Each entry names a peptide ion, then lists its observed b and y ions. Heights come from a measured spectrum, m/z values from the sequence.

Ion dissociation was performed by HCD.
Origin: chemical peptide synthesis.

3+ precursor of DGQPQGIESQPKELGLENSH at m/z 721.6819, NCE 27
156.077/150 y1+
173.056/100 b2+
243.109/20 y2+
301.114/170 b3+
357.152/20 y3+
398.167/10 b4+
486.194/10 y4+
562.291/50 y10++
599.278/10 y5+
656.300/30 y6+
669.836/50 y12++
734.357/130 y13++
769.384/30 y7+
790.899/30 y14++
819.410/240 y15++
883.439/50 y16++
898.427/20 y8+
931.966/999 y17++
1123.574/50 y10+

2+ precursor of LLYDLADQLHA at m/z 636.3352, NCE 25
227.114/60 y2+
227.175/450 b2+
340.198/30 y3+
384.206/20 y7++
390.239/50 b3+
468.257/50 y4+
505.266/140 b4+
523.251/220 y9++
579.793/40 y10++
583.283/180 y5+
591.811/20 b10++
618.350/60 b5+
654.321/380 y6+
689.387/30 b6+
767.405/220 y7+
882.432/380 y8+
1045.495/999 y9+
1158.579/70 y10+

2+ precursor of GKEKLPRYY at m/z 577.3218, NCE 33
182.081/360 y1+
186.124/440 b2+
315.166/250 b3+
443.261/70 b4+
484.764/50 y7++
548.811/90 y8++
556.345/110 b5+
598.298/999 y4+
711.382/549 y5+
839.477/769 y6+
968.520/889 y7+

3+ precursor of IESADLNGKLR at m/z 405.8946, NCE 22
175.119/20 y1+
243.134/200 b2+
288.203/20 y2+
294.185/10 y5++
350.727/50 y6++
408.240/70 y7++
443.759/80 y8++
473.319/50 y4+
487.275/999 y9++
516.230/10 b5+
551.796/470 y10++
587.362/70 y5+
700.446/30 y6+
815.473/40 y7+

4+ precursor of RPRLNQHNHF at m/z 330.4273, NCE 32
166.086/999 y1+
205.635/440 b3++
254.161/240 b2+
262.177/110 b4++
277.627/100 y4++
303.145/300 y2+
319.198/829 b5++
339.521/110 b8+++
383.228/539 b6++
417.188/210 y3+
451.757/719 b7++
508.778/709 b8++
637.389/170 b5+
765.448/160 b6+

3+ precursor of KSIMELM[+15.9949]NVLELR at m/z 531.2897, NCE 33
175.119/150 y1+
216.134/20 b2+
265.668/30 y4++
288.203/310 y2+
329.218/40 b3+
351.696/30 b6++
417.246/300 y3+
425.214/110 b7++
445.742/20 y7++
460.259/80 b4+
482.236/30 b8++
530.330/999 y4+
531.770/60 b9++
589.301/200 b5+
629.398/110 y5+
702.385/260 b6+
743.441/250 y6+
849.421/100 b7+
890.476/20 y7+
963.464/110 b8+
1062.532/10 b9+

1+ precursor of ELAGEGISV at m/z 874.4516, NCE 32
205.118/474 y2+
243.134/453 b2+
314.171/278 b3+
371.193/494 b4+
500.235/247 b5+
557.257/999 b6+
561.288/155 y6+
670.341/175 b7+

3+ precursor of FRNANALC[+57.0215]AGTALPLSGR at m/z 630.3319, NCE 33
175.119/130 y1+
232.140/20 y2+
265.158/160 y5++
302.154/70 b5++
319.172/80 y3+
337.672/60 b6++
394.214/20 b7++
432.257/60 y4+
474.229/50 b8++
489.257/20 b4+
529.309/999 y5+
603.300/100 b5+
608.329/50 y12++
624.301/30 b12++
642.393/250 y6+
674.337/460 b6+
713.430/250 y7+
787.421/390 b7+
814.478/130 y8+
829.428/20 b16++
871.500/300 y9+
942.537/170 y10+
947.452/110 b8+
1018.489/80 b9+
1075.510/70 b10+
1102.567/100 y11+
1247.595/50 b12+
1360.679/20 b13+

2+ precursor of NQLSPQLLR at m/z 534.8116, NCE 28
175.119/60 y1+
243.109/779 b2+
288.203/50 y2+
313.703/70 y5++
356.193/270 b3+
357.219/20 y6++
401.287/30 y3+
443.225/100 b4+
477.790/20 y8++
529.346/20 y4+
626.398/739 y5+
713.430/939 y6+
826.515/999 y7+

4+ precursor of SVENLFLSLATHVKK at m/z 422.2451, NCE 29
147.113/340 y1+
187.108/410 b2+
256.171/40 y4++
275.208/210 y2+
316.150/160 b3+
342.214/290 y6++
374.276/140 y3+
398.756/360 y7++
430.193/420 b4+
442.272/999 y8++
498.814/619 y9++
511.335/170 y4+
543.277/759 b5+
572.348/140 y10++
612.383/380 y5+
683.420/859 y6+
690.346/50 b6+
796.504/300 y7+
883.536/470 y8+

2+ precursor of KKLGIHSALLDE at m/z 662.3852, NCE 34
148.060/919 y1+
257.197/240 b2+
263.087/972 y2+
339.227/53 b6++
370.281/160 b3+
376.171/200 y3+
382.742/147 b7++
418.261/773 b8++
427.303/40 b4+
474.803/999 b9++
489.255/27 y4+
531.345/440 b10++
540.387/213 b5+
588.859/453 b11++
677.446/306 b6+
764.478/80 b7+
784.384/160 y7+
835.515/293 b8+
948.599/506 b9+
954.489/40 y9+
1061.683/226 b10+
1067.573/120 y10+
1176.710/53 b11+
1195.668/93 y11+

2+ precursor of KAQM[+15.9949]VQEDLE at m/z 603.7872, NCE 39
148.060/999 y1+
200.139/70 b2+
261.145/200 y2+
328.198/120 b3+
475.233/140 b4+
574.302/250 b5+
702.360/120 b6+
831.403/60 b7+
946.430/340 b8+

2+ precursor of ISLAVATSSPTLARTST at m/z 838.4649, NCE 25
201.123/90 b2+
308.145/20 y3+
314.207/180 b3+
385.245/490 b4+
464.246/170 y4+
484.313/320 b5+
535.283/190 y5+
555.350/180 b6+
596.812/20 y12++
646.346/30 y13++
648.367/50 y6+
656.398/80 b7+
681.865/30 y14++
684.896/20 b14++
735.420/30 b15++
738.407/50 y15++
743.430/40 b8+
749.415/30 y7+
778.936/30 b16++
781.923/10 y16++
830.462/40 b9+
846.468/719 y8+
933.500/500 y9+
1020.532/539 y10+
1121.580/719 y11+
1192.617/999 y12+
1212.683/20 b13+
1291.685/310 y13+
1362.722/100 y14+
1368.785/20 b14+
1475.806/20 y15+